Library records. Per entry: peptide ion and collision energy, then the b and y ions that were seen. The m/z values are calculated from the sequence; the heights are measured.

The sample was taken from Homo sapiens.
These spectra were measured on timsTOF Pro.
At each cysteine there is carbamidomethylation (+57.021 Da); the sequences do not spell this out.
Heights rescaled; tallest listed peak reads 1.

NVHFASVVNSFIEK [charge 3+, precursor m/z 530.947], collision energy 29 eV
351.178 (rel. 1.000) b(3)
389.239 (rel. 0.714) y(3)
623.340 (rel. 0.714) y(5)
755.383 (rel. 0.714) b(7)
498.246 (rel. 0.651) b(4)
737.383 (rel. 0.611) y(6)
656.315 (rel. 0.577) b(6)
569.283 (rel. 0.543) b(5)
536.308 (rel. 0.446) y(4)
1022.552 (rel. 0.246) y(9)
836.451 (rel. 0.240) y(7)
328.661 (rel. 0.137) b(6)++

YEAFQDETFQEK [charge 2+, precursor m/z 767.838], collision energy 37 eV
364.150 (rel. 1.000) b(3)
652.330 (rel. 0.670) y(5)
754.304 (rel. 0.665) b(6)
781.373 (rel. 0.659) y(6)
551.282 (rel. 0.625) y(4)
511.219 (rel. 0.619) b(4)
404.214 (rel. 0.608) y(3)
639.277 (rel. 0.500) b(5)
1171.527 (rel. 0.472) y(9)
293.113 (rel. 0.438) b(2)
1024.458 (rel. 0.403) y(8)
896.400 (rel. 0.386) y(7)
883.347 (rel. 0.375) b(7)
1242.564 (rel. 0.318) y(10)

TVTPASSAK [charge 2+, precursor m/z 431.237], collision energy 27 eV
560.304 (rel. 1.000) y(6)
661.352 (rel. 0.661) y(7)
644.325 (rel. 0.280) b(7)
201.123 (rel. 0.270) b(2)
715.362 (rel. 0.249) b(8)
463.251 (rel. 0.234) y(5)
305.182 (rel. 0.221) y(3)
760.420 (rel. 0.193) y(8)
392.214 (rel. 0.154) y(4)